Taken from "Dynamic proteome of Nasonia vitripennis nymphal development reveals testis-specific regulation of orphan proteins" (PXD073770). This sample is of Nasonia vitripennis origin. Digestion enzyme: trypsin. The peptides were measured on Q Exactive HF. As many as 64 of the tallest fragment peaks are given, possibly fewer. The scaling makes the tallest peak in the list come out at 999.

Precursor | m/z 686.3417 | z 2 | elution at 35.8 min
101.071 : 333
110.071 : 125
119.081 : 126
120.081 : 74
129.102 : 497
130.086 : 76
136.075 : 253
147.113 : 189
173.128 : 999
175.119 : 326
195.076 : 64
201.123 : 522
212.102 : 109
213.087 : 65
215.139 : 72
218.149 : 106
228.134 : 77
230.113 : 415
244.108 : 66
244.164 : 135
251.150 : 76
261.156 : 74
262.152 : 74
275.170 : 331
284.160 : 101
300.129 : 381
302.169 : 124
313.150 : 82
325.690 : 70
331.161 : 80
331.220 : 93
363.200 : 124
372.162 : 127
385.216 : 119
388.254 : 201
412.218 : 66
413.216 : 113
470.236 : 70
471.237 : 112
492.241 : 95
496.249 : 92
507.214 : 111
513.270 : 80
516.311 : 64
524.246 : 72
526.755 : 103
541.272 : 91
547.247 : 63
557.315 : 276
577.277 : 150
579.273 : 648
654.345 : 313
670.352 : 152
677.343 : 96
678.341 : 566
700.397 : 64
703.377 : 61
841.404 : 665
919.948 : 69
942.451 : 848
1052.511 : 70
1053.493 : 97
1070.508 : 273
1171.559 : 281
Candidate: SLTQTYVSETSR
Confidence in the match: high, 99%
Monoisotopic mass: 1370.6678 Da | Error: +0.8 ppm | Cleavages seen: 10 of 11 | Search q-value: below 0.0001 | Neutral mass: 1370.669 Da
Ion assignments:
101.071 : 333 "Q immonium"
110.071 : 125 "unknown"
119.081 : 126 "unknown"
120.081 : 74 "unknown"
129.102 : 497 "unknown"
130.086 : 76 "unknown"
136.075 : 253 "Y immonium"
147.113 : 189 "unknown"
173.128 : 999 "a2"
175.119 : 326 "y1"
195.076 : 64 "unknown"
201.123 : 522 "b2"
212.102 : 109 "internal TQ-H2O"
213.087 : 65 "unknown"
215.139 : 72 "internal LT"
218.149 : 106 "unknown"
228.134 : 77 "unknown"
230.113 : 415 "internal TQ"
244.108 : 66 "unknown"
244.164 : 135 "unknown"
251.150 : 76 "unknown"
261.156 : 74 "unknown"
262.152 : 74 "y2"
275.170 : 331 "unknown"
284.160 : 101 "b3-H2O"
300.129 : 381 "unknown"
302.169 : 124 "b3"
313.150 : 82 "unknown"
325.690 : 70 "unknown"
331.161 : 80 "y6-NH3^2"
331.220 : 93 "unknown"
363.200 : 124 "y3"
372.162 : 127 "unknown"
385.216 : 119 "unknown"
388.254 : 201 "unknown"
412.218 : 66 "b4-H2O"
413.216 : 113 "unknown"
470.236 : 70 "unknown"
471.237 : 112 "unknown"
492.241 : 95 "y4"
496.249 : 92 "unknown"
507.214 : 111 "unknown"
513.270 : 80 "b5-H2O"
516.311 : 64 "unknown"
524.246 : 72 "unknown"
526.755 : 103 "y9-H2O^2"
541.272 : 91 "unknown"
547.247 : 63 "unknown"
557.315 : 276 "unknown"
577.277 : 150 "y10-H2O^2"
579.273 : 648 "y5"
654.345 : 313 "unknown"
670.352 : 152 "unknown"
677.343 : 96 "unknown"
678.341 : 566 "y6"
700.397 : 64 "unknown"
703.377 : 61 "unknown"
841.404 : 665 "y7"
919.948 : 69 "unknown"
942.451 : 848 "y8"
1052.511 : 70 "unknown"
1053.493 : 97 "y9-NH3"
1070.508 : 273 "y9"
1171.559 : 281 "y10"